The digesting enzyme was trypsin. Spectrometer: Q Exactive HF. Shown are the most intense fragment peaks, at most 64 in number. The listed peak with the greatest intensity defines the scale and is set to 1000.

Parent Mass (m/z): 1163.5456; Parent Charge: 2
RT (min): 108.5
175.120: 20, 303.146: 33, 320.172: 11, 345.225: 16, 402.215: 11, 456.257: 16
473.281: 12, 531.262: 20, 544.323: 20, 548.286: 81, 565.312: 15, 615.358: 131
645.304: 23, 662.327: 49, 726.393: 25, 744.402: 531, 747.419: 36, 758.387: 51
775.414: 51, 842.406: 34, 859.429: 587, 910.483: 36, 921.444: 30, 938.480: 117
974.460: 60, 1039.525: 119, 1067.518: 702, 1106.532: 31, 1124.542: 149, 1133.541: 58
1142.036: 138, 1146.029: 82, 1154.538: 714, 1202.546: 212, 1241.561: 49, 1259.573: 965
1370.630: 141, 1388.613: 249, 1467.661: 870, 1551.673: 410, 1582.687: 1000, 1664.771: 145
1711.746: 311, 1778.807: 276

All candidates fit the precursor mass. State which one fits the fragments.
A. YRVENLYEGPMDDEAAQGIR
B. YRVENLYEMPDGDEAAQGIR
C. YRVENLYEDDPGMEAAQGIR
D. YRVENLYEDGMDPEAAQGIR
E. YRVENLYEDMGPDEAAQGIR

YRVENLYEGPMDDEAAQGIR, candidate A. Matched b and y ions by option: 24 for A, 21 for B, 19 for C, 20 for D and 22 for E.

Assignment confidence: 99%
Peaks accounted for:
175.120 → y1
303.146 → b2-NH3
320.172 → b2
345.225 → y3
402.215 → b3-NH3
456.257 → y4-NH3
473.281 → y4
531.262 → b4-NH3
544.323 → y5
548.286 → b4
615.358 → y6
645.304 → b5-NH3
662.327 → b5
726.393 → y7-H2O
744.402 → y7
747.419 → a6
758.387 → b6-NH3
775.414 → b6
842.406 → y8-NH3
859.429 → y8
910.483 → a7
921.444 → b7-NH3
938.480 → b7
974.460 → y9
1039.525 → a8
1067.518 → b8
1106.532 → b9-H2O
1124.542 → b9
1154.538 → parent-H2O++
1202.546 → y11
1241.561 → y12-H2O
1259.573 → y12
1388.613 → y13
1467.661 → b12
1551.673 → y14
1582.687 → b13
1664.771 → y15
1711.746 → b14
1778.807 → y16